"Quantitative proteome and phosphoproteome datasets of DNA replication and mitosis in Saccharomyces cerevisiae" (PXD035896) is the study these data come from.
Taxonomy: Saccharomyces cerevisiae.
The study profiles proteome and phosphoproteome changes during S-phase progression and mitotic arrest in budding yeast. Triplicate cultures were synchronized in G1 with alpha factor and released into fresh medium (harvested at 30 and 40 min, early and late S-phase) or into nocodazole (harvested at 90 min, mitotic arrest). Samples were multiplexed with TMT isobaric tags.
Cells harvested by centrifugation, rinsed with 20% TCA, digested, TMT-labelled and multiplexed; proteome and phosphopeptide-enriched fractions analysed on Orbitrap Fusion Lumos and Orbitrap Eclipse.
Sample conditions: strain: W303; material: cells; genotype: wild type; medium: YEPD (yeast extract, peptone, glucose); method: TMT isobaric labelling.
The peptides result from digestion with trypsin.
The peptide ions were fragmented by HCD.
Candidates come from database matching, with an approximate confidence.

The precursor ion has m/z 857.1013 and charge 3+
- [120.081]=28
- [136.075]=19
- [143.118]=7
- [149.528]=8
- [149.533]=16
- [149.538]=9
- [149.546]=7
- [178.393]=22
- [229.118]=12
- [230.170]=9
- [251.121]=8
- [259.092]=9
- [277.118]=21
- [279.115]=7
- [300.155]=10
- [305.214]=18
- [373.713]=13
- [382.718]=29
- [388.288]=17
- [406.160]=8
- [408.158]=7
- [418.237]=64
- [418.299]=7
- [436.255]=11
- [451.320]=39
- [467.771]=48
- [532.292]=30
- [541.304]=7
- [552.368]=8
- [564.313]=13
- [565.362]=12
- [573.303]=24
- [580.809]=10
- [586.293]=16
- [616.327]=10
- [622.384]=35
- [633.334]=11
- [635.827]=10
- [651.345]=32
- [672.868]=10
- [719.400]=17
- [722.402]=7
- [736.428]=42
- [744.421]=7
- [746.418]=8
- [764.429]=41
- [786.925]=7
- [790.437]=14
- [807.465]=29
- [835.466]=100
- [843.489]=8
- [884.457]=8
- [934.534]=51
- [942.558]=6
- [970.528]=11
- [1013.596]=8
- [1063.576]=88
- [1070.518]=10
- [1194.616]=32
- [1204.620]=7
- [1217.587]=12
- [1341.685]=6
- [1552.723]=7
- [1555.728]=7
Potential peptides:
* (tmtpro)-MQSIAVEMFEEYANGNK(tmtpro) | 0.99
Modifications: a TMTpro tag on the N-terminus and a TMTpro tag on K17 | Calculated monoisotopic mass: 2568.2849 Da | Intensity explained: 61% | Backbone bonds with an ion: 15 of 16 | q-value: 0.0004 | Source protein: Alanine/arginine aminopeptidase (AAP1, P37898) | Position in protein: 660-676 | Organism: Saccharomyces cerevisiae | Order not fixed by the main ion series: none
Explained peaks: 451.320: y1; 565.362: y2; 622.384: y3; 736.428: y4; 807.465: y5; 970.528: y6; 436.255: b1; 564.313: b2; 651.345: b3; 764.429: b4; 835.466: b5; 934.534: b6; 1063.576: b7; 1194.616: b8; 1341.685: b9; 719.400: y4-NH3; 790.437: y5-NH3; 633.334: b3-H2O; 746.418: b4-H2O; 229.118: int. VE; 251.121: int. MF-CO; 259.092: int. EE; 277.118: int. FE; 279.115: int. MF; 300.155: int. AVE; 406.160: int. FEE; 408.158: int. EMF; 120.081: imm F; 136.075: imm Y; 305.214: cleaved tag